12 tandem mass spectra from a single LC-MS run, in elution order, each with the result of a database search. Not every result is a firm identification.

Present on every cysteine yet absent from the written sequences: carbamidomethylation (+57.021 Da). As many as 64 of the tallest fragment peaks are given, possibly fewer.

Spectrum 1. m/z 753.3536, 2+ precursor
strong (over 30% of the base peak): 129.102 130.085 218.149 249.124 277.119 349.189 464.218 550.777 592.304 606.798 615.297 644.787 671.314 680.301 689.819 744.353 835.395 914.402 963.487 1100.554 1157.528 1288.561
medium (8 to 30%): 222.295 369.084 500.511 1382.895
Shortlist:
1) FEEHKNEKDMAK - secure, 99%
PTMs: none
Precursor error: -3.6 ppm
Explained intensity: 88%
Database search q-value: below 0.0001
Peak annotations: y7 835.395 | y8 963.487 | a2 249.124 | y9 2+ 550.777 | y3 349.189 | y1-H2O 129.102 | parent-H2O 2+ 744.353 | b11 2+ 680.301 | y2 218.149 | y4 464.218 | b10 1288.561 | y5 592.304 | y10 2+ 615.297 | b10 2+ 644.787 | y10-NH3 2+ 606.798 | y9 1100.554 | b5 671.314 | b2 277.119 | y1-NH3 130.085 | b7 914.402 | b9 1157.528

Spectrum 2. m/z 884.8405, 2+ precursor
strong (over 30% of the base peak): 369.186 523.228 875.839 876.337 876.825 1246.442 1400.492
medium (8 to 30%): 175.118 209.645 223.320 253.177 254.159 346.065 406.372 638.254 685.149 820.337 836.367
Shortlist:
1) RPDGCGVCGGDDSTCR - probable, 90%
PTMs: only the fixed ones
Precursor error: -3.3 ppm
Explained intensity: 57%
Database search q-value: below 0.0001
Peak annotations: b3 369.186 | b12 1246.442 | y4 523.228 | y13 1400.492 | parent-H2O 2+ 875.839 | y5 638.254 | b2 254.159 | y1 175.118

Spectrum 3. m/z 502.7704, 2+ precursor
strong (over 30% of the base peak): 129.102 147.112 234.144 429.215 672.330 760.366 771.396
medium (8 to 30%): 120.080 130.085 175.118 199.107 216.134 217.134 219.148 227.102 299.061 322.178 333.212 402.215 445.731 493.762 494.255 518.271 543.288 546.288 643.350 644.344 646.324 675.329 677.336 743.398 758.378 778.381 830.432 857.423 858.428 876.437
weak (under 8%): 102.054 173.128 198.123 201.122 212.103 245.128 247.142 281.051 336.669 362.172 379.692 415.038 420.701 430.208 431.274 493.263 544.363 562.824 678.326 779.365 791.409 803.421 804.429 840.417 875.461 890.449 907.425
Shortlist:
1) GRDTIEVSK - secure, 99%
PTMs: none
Precursor error: -3.6 ppm
Explained intensity: 50%
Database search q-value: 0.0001
Peak annotations: b6 672.330 | y2 234.144 | y1-H2O 129.102 | b7 771.396 | y1 147.112 | b8 858.428 | y2-H2O 216.134 | a7 743.398 | y1-NH3 130.085 | y3 333.212 | parent-NH3 2+ 494.255 | b5 543.288 | parent-H2O 2+ 493.762 | a8 830.432 | b8-H2O 840.417 | y7 791.409 | b6 2+ 336.669 | b4 430.208 | imm(E) 102.054
Probable co-eluting peptide: LSKEEIER (2+, m/z 502.27): y1 175.118 | b2 201.122 | y4 546.288 | y5 675.329 | y6 803.421 | y7 890.449

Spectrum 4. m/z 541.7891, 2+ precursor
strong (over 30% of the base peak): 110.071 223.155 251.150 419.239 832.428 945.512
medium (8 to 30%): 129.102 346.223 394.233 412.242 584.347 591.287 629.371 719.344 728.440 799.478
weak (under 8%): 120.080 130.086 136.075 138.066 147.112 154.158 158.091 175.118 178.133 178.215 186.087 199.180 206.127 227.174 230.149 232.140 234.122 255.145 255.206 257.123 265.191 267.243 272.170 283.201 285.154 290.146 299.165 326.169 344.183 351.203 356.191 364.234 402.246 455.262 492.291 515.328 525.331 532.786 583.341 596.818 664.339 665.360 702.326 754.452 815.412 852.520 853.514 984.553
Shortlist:
1) HLLQGDFPR - secure, 99%
PTMs: none
Precursor error: -3.0 ppm
Explained intensity: 67%
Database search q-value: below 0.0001
Peak annotations: y7 832.428 | b2 251.150 | a2 223.155 | imm(H) 110.071 | y8 945.512 | y3 419.239 | y6 719.344 | b3-H2O 346.223 | y5 591.287 | y1 175.118 | parent-H2O 2+ 532.786 | y2-NH3 255.145 | b6 664.339 | b3 364.234 | imm(F) 120.080 | y2 272.170 | int. LL-CO 199.180 | b4 492.291 | int. QG 186.087 | int. LL 227.174 | y1-NH3 158.091

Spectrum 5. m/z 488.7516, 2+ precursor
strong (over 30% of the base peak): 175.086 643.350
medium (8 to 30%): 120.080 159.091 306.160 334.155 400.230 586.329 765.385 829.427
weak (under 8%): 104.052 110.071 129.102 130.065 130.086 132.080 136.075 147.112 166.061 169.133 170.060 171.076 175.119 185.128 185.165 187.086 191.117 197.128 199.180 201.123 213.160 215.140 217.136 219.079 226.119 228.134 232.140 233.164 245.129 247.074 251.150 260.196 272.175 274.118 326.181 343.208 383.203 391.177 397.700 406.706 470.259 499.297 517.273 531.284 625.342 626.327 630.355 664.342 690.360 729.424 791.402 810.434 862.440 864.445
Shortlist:
1) FWGSVGPAR - secure, 99%
PTMs: none
Precursor error: -4.1 ppm
Explained intensity: 60%
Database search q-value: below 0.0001
Peak annotations: y7 643.350 | imm(F) 120.080 | a2 306.160 | y4 400.230 | y8 829.427 | b2 334.155 | y6 586.329 | imm(W) 159.091 | y5 499.297 | y1 175.119 | y8-NH3 2+ 406.706 | y4-NH3 383.203 | y7-H2O 625.342 | y3-NH3 326.181 | y3 343.208 | y7-NH3 626.327 | b3 391.177 | int. GPA 226.119

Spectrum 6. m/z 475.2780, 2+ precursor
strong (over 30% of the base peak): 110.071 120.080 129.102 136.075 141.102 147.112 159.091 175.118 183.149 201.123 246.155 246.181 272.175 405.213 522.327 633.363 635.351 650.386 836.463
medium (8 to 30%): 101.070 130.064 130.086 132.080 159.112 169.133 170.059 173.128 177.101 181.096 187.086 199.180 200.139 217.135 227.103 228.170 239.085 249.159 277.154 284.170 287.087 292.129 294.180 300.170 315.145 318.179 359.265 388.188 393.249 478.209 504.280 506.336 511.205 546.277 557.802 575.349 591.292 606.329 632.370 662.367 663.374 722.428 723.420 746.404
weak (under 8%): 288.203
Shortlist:
1) LWQYLVK - secure, 99%
PTMs: none
Precursor error: -1.9 ppm
Explained intensity: 43%
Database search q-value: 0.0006
Peak annotations: y5 650.386 | y6 836.463 | a2 272.175 | y1 147.112 | y5-NH3 633.363 | imm(Y) 136.075 | y1-H2O 129.102 | int. QYL 405.213 | y2 246.181 | y4 522.327 | imm(W) 159.091 | y1-NH3 130.086 | b2 300.170 | y3 359.265 | int. WQY 478.209 | b4 591.292 | int. QYLV 504.280 | imm(Q) 101.070 | y2-H2O 228.170

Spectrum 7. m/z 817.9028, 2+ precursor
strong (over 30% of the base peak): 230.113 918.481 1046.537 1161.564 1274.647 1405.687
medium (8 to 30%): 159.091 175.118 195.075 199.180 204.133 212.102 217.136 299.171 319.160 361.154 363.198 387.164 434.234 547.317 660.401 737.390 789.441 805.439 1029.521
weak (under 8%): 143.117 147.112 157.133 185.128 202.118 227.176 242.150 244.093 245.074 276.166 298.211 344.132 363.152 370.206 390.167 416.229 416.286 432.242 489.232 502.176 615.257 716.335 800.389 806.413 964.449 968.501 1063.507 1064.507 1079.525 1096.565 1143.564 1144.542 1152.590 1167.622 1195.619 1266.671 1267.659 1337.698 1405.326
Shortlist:
1) TQMLDQEELLASTR - secure, 99%
PTMs: none
Precursor error: -4.3 ppm
Explained intensity: 68%
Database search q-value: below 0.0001
Peak annotations: b2 230.113 | y10 1161.564 | y12 1405.687 | y11 1274.647 | y8 918.481 | y9 1046.537 | y4 434.234 | b3 361.154 | y7 789.441 | int. LL-CO 199.180 | y3 363.198 | y6 660.401 | y5 547.317 | y1 175.118 | y9-NH3 1029.521 | b2-H2O 212.102 | int. LA 185.128 | y10-NH3 1144.542 | a2 202.118 | int. LA-CO 157.133 | y2 276.166 | int. LL 227.176 | y10-H2O 1143.564 | int. LLA 298.211 | y4-H2O 416.229 | int. DQ 244.093 | int. DQEE 502.176 | b3-NH3 344.132

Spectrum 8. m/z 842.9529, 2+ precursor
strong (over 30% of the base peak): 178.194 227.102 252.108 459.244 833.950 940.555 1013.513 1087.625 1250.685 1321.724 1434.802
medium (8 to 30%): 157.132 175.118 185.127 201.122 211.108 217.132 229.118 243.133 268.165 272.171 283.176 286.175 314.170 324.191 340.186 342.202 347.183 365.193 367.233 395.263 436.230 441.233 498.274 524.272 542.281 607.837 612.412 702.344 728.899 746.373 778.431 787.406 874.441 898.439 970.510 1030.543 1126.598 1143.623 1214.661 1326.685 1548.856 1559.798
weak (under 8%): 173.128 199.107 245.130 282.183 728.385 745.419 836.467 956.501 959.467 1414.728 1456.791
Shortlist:
1) EVLEALGEVMVSRPR - secure, 99%
PTMs: none
Precursor error: -3.9 ppm
Explained intensity: 34%
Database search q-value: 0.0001
Peak annotations: y9-NH3 1013.513 | parent-H2O 2+ 833.950 | a2 201.122 | y9 1030.543 | b2 229.118 | y1 175.118 | y10-NH3 1126.598 | y11 2+ 607.837 | int. LEA 314.170 | y2 272.171 | y10 1143.623 | y13 2+ 728.899 | b5 542.281 | y11 1214.661 | b2-H2O 211.108 | b3 342.202 | y14 2+ 778.431 | b5-H2O 524.272 | y12-NH3 1326.685 | y4-NH3 498.274 | b3-H2O 324.191 | y6-NH3 728.385 | y13 1456.791 | y8-NH3 956.501
Probable co-eluting peptide: HNIAYFPQIVSVAAR (2+, m/z 843.46): b2 252.108 | b3 365.193 | b4 436.230 | y9 940.555 | y10 1087.625 | y11 1250.685 | y12 1321.724 | y13 1434.802 | y14 1548.856

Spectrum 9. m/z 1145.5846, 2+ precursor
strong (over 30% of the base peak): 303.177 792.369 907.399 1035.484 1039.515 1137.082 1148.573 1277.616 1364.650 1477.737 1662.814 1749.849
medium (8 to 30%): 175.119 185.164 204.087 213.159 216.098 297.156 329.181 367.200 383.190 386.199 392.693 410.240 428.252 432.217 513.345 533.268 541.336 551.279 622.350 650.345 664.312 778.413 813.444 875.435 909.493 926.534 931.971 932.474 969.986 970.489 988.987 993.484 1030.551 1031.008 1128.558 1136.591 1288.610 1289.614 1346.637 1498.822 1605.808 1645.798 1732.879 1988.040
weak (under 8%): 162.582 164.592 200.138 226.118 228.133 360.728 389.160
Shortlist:
1) LVTNLSGQLSELKDQMTEQR - secure, 99%
PTMs: none
Precursor error: -3.8 ppm
Explained intensity: 81%
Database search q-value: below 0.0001
Peak annotations: y11 1364.650 | y15 1749.849 | y7 907.399 | y6 792.369 | y14 1662.814 | y12 1477.737 | parent-NH3 2+ 1137.082 | y9 1148.573 | y8 1035.484 | y18 2+ 1039.515 | y2 303.177 | y10 1277.616 | b5 541.336 | y5 664.312 | a2 185.164 | y13 1605.808 | y1 175.119 | y4 533.268 | int. TN 216.098 | b2 213.159 | b4 428.252 | parent-H2O 2+ 1136.591 | y15 2+ 875.435 | y16 2+ isotope 932.474 | y18-NH3 2+ 1031.008 | y3 432.217 | int. TNL 329.181 | b8 813.444 | b4-H2O 410.240 | y16 2+ 931.971 | a5 513.345 | y17 2+ 988.987 | b18 1988.040 | b9 926.534 | y14-NH3 1645.798 | b14 1498.822 | b9-NH3 909.493 | y11-H2O 1346.637 | int. NL 228.133 | int. NL-CO 200.138

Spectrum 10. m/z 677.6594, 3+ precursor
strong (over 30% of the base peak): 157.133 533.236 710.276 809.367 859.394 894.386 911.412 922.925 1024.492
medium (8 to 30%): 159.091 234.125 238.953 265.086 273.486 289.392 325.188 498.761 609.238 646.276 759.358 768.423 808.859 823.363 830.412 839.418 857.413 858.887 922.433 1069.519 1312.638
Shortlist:
1) VAHM[Oxidation]MPDILLALTDDM[Oxidation]GR - uncertain, 45%
2) VAHMM[Oxidation]PDILLALTDDM[Oxidation]GR - uncertain, 45%
Peak annotations (first sequence): b9 1024.492 | y6 710.276 | b8 911.412 | y8 894.386 | y16-NH3 2+ 922.433 | y7-CH4SO 759.358 | y7 823.363 | y5 609.238 | y6-CH4SO 646.276

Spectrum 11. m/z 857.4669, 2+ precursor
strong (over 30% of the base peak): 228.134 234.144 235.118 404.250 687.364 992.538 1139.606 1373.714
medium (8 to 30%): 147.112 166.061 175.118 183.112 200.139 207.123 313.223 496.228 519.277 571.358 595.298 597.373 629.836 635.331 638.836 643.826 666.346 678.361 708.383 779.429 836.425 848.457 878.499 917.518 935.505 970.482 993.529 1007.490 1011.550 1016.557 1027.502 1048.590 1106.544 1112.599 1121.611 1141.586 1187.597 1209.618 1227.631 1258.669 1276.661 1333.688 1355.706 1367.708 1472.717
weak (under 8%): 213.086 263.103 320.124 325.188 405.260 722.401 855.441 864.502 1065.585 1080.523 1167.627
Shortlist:
1) GAVLPHFNVLFDGLSK - secure, 99%
PTMs: none
Precursor error: -3.3 ppm
Explained intensity: 67%
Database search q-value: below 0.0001
Peak annotations: y12 1373.714 | b3 228.134 | y12 2+ 687.364 | y10 1139.606 | int. PH 235.118 | y2 234.144 | y4 404.250 | y9 992.538 | y7 779.429 | y11 2+ 638.836 | int. PHFNV 595.298 | y11 1276.661 | b9 935.505 | y6 666.346 | y1 147.112 | int. PHFNVL 708.383 | b10 1048.590 | y5 519.277 | parent-H2O 2+ 848.457 | int. PH-CO 207.123 | b13 1367.708 | y12-H2O 1355.706 | y11-H2O 2+ 629.836 | y8 878.499 | int. PHFN 496.228 | y12-H2O 2+ 678.361 | a3 200.139 | y11-H2O 1258.669 | int. FDG 320.124 | b7 722.401 | int. FD 263.103

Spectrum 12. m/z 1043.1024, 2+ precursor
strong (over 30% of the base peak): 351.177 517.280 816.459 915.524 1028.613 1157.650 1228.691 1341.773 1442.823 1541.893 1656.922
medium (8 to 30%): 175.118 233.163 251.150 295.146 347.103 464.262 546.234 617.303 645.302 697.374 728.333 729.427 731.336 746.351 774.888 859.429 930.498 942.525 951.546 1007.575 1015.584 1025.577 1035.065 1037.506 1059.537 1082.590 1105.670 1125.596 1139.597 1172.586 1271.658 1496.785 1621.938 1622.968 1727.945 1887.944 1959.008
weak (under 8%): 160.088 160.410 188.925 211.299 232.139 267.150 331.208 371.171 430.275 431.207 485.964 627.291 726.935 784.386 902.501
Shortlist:
1) VNHIGPFLLTHLLLPCLK - uncertain, 60%
Peak annotations: b3 351.177 | y4 517.280 | y14 1621.938 | b4 464.262
Probable co-eluting peptide: KACADVTLAELVSGLEVVGR (2+, m/z 1044.06): y1 175.118 | y2 232.139 | y3 331.208 | y4 430.275 | b4 431.207 | b5 546.234 | b6 645.302 | y7 729.427 | b7 746.351 | y8 816.459 | b8 859.429 | y9 915.524 | y10 1028.613 | y11 1157.650 | y12 1228.691 | b12 1271.658 | y13 1341.773 | y14 1442.823 | y15 1541.893 | y16 1656.922 | y17 1727.945

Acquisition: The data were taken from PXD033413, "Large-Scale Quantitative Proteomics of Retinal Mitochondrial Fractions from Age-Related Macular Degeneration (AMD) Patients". The sample derives from Homo sapiens. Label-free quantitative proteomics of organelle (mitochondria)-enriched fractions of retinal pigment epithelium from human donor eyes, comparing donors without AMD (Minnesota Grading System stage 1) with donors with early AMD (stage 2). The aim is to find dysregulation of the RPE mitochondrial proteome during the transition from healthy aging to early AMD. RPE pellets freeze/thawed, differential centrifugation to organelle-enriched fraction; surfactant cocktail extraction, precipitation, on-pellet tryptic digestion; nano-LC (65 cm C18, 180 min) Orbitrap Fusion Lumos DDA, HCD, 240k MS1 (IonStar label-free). Peptides were produced with trypsin as the protease. Spectra from Orbitrap Fusion Lumos.